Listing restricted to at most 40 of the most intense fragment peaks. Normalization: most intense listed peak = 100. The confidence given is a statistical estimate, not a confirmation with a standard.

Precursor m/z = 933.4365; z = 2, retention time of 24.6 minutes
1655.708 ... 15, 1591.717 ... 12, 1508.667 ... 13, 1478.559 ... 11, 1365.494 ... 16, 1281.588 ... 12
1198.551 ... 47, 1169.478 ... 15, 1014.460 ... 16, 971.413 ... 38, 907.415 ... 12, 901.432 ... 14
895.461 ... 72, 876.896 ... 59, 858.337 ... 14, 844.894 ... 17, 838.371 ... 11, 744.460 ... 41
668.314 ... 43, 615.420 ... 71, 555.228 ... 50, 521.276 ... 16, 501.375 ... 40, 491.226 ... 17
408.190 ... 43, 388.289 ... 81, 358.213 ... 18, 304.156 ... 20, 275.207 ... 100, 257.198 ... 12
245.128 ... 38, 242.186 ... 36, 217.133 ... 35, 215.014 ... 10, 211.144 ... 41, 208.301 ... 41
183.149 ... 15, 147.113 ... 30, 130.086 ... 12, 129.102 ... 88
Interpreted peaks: 129.10 is y1-H2O, 130.09 is y1-NH3, 147.11 is y1, 183.15 is a2, 211.14 is b2, 217.13 is int. PF-CO, 242.19 is int. LK, 245.13 is int. PF, 257.20 is y2-H2O, 275.21 is y2, 358.21 is b3, 388.29 is y3, 408.19 is int. PFY, 501.38 is y4, 521.28 is b4, 555.23 is int. PFYM(+15.99), 615.42 is y5, 668.31 is b5, 744.46 is y6, 838.37 is b7-H2O, 844.89 is y14-CH4SO++, 876.90 is y14++, 895.46 is y7, 901.43 is p-CH4SO++, 907.42 is b8-CH4SO, 971.41 is b8, 1198.55 is y10, 1365.49 is b11, 1478.56 is b12, 1508.67 is y12, 1655.71 is y13
Rank 1: IPFYM(+15.99)STDC(+47.98)ENLLKK
Confidence: 90%
Other possibilities: -
Mods: oxidation on M5 and trioxidation on C9
Formula: C81H128N18O28S2
Monoisotopic mass: 1864.8587 Da
Observed mass: 1864.858 Da
Order not fixed by the main ion series: S6-D8

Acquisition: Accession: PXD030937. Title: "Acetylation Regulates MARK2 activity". Derived from Homo sapiens. Enzyme: trypsin. Tandem mass spectra were obtained on Q Exactive HF by means of HCD fragmentation.